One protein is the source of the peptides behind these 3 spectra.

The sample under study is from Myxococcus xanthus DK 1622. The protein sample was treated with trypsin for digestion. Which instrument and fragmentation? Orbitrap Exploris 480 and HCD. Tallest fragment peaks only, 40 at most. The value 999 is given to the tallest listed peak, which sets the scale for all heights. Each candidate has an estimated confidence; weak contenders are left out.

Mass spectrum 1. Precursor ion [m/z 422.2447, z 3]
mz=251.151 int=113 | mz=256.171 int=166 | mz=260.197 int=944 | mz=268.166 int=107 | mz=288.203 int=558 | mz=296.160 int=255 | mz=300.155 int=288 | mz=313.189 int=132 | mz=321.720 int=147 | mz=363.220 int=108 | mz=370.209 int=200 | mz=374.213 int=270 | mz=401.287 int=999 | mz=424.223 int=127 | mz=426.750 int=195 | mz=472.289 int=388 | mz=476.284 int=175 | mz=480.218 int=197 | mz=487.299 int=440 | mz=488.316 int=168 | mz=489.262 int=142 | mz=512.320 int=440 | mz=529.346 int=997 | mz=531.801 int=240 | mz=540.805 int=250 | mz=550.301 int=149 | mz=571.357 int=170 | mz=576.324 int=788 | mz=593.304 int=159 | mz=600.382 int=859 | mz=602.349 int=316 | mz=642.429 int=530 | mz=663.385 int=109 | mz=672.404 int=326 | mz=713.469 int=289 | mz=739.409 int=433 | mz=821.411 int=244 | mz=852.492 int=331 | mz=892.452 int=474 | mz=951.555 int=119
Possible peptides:
- IAEVLHINDLK (very high)
Peaks accounted for: 260.20 = y2, 489.26 = y4, 602.35 = y5, 739.41 = y6, 370.21 = y6^2, 852.49 = y7, 426.75 = y7^2, 951.56 = y8, 476.28 = y8^2, 540.81 = y9^2, 576.32 = y10^2, 663.39 = b6, 531.80 = y9-H2O^2, 296.16 = b3-H2O, 300.16 = internal AEV, 480.22 = internal HIND

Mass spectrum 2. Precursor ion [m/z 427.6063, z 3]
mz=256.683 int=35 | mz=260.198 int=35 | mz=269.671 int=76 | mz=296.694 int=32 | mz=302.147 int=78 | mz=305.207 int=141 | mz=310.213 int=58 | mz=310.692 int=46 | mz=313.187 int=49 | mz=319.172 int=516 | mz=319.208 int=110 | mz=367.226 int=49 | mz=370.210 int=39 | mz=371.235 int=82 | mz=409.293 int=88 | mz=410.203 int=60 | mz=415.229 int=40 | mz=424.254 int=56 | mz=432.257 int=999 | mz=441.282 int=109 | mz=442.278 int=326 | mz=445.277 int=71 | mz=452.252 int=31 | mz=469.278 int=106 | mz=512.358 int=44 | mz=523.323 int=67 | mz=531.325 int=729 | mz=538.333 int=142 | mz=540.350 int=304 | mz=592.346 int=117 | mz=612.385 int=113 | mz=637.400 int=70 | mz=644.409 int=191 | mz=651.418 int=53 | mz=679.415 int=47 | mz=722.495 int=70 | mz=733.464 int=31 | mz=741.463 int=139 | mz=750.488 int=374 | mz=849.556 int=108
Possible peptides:
- VKVNVPLVLSGR (very high)
Peaks accounted for: 319.17 = y3, 432.26 = y4, 531.33 = y5, 644.41 = y6, 741.46 = y7, 371.24 = y7^2, 441.28 = b4, 540.35 = b5, 637.40 = b6, 319.21 = b6^2, 750.49 = b7, 849.56 = b8, 302.15 = y3-NH3, 415.23 = y4-NH3, 469.28 = y9-NH3^2, 310.21 = b3-NH3, 424.25 = b4-NH3, 523.32 = b5-NH3, 310.69 = b6-NH3^2, 733.46 = b7-NH3, 512.36 = a5, 722.50 = a7, 313.19 = internal VNV

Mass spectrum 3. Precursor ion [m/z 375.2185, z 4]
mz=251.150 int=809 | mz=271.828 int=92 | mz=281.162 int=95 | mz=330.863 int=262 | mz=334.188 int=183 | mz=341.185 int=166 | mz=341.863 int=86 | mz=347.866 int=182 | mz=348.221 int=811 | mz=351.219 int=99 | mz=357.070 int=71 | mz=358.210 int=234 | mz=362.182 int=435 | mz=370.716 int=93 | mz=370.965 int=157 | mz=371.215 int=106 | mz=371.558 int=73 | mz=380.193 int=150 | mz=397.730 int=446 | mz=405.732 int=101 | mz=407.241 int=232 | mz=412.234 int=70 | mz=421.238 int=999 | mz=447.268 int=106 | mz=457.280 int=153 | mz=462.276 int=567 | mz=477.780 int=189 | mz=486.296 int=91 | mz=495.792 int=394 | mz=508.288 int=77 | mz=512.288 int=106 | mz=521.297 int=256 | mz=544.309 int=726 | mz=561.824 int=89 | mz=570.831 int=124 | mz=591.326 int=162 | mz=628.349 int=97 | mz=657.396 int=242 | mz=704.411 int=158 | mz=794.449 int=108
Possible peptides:
- HLEKPVHISVNPK (very high)
Peaks accounted for: 358.21 = y3, 457.28 = y4, 544.31 = y5, 657.40 = y6, 794.45 = y7, 397.73 = y7^2, 447.27 = y8^2, 495.79 = y9^2, 330.86 = y9^3, 251.15 = b2, 380.19 = b3, 508.29 = b4, 704.41 = b6, 421.24 = b7^2, 281.16 = b7^3, 477.78 = b8^2, 521.30 = b9^2, 347.87 = b9^3, 570.83 = b10^2, 341.19 = y3-NH3, 362.18 = b3-H2O, 412.23 = b7-H2O^2, 512.29 = b9-H2O^2, 561.82 = b10-H2O^2, 370.72 = prec-H2O^4, 370.97 = prec-NH3^4, 334.19 = internal PVH, 371.22 = prec-NH3^4 M+1

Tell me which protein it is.
Large ribosomal subunit protein bL25 (rplY, Q1D293).

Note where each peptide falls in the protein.
HLEKPVHISVNPK (38-50), VKVNVPLVLSGR (105-116), IAEVLHINDLK (155-165).

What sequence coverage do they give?
36 of its 220 residues (16%).